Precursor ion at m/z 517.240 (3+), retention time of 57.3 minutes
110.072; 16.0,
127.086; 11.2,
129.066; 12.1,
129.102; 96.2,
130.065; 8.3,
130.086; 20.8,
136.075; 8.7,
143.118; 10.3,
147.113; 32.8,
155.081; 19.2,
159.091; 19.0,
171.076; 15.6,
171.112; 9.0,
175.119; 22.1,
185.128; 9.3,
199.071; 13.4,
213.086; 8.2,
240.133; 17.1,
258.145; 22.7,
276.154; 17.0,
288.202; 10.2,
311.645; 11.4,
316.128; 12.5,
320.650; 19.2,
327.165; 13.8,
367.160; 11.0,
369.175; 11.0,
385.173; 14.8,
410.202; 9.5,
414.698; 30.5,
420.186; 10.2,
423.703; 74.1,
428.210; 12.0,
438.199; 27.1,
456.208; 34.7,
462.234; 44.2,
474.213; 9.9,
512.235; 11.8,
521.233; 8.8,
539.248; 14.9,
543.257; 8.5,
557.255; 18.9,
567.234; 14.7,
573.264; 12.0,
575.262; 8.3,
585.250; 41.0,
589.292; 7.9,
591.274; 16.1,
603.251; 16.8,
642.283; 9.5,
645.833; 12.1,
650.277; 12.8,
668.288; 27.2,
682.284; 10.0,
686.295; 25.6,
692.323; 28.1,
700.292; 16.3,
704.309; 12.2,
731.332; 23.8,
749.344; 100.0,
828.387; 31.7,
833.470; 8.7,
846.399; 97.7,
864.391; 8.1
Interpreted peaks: 147.11 = y1 | 276.15 = y2 | 462.23 = y3 | 591.27 = y4 | 692.32 = y5 | 749.34 = y6 | 846.40 = y7 | 423.70 = y7^2+ | 474.21 = b4 | 704.31 = b6 | 129.10 = y1-18 | 130.09 = y1-17 | 258.15 = y2-18 | 573.26 = y4-18 | 731.33 = y6-18 | 828.39 = y7-18 | 414.70 = y7-18^2+ | 199.07 = b2-18 | 327.17 = b3-18 | 456.21 = b4-18 | 585.25 = b5-18 | 686.30 = b6-18 | 127.09 = int PG-28 | 155.08 = int PG | 316.13 = int EW | 385.17 = int ETPG | 700.29 = int PGTEWE | 159.09 = W immonium
What it could be:
* ESKEETPGTEWEK, probability 99%
Modified residues: none
Theoretical neutral mass: 1548.6944 Da
Matched intensity: 66%
Bond coverage: 8 of 12
Order taken from the database: E1-E4, E5-T6

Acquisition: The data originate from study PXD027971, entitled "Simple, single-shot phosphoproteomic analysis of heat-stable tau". The study covers Macaca mulatta and Rattus norvegicus. Experimental condition: material: dorsolateral prefrontal cortex; time: 25.3 years of age; age group: aged; extract: heat-stable fraction, total lysate (unenriched). Cleavage enzyme: trypsin. The mass spectrometer was Q Exactive.